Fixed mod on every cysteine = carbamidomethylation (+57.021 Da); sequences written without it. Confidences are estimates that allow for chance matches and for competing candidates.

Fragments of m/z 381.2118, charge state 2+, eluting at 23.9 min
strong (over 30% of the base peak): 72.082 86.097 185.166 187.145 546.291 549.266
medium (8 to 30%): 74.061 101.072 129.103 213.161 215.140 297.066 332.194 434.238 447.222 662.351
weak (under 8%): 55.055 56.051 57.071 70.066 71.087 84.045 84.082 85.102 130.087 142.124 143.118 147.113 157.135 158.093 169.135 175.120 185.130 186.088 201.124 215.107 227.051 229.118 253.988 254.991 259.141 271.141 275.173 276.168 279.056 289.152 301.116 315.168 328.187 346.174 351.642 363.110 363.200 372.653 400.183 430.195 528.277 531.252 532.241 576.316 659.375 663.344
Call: VLDASTR (confidence 0.99)
Modified residues: none | Chemical formula: C31H56N10O12 | Calculated mass: 760.4079 Da | Error: +1.5 ppm | Share of listed intensity explained: 57% | Backbone bonds with an ion: 6 of 6 | Residues whose order the peaks leave open: none
Matched peaks: 72.082 = imm(V), 74.061 = imm(T), 86.097 = imm(L/I), 158.093 = y1-NH3, 175.120 = y1, 185.166 = a2, 201.124 = internal LD-CO, 213.161 = b2, 229.118 = internal LD, 259.141 = y2-NH3, 276.168 = y2, 328.187 = b3, 346.174 = y3-NH3, 363.200 = y3, 434.238 = y4, 531.252 = y5-H2O, 532.241 = y5-NH3, 549.266 = y5, 662.351 = y6
Likely interfering peptide: TLVDGQK (2+), giving 147.113 = y1, 215.140 = b2, 275.173 = y2, 332.194 = y3, 447.222 = y4, 546.291 = y5, 659.375 = y6

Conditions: The proteins had been digested by trypsin. Which instrument? Q Exactive.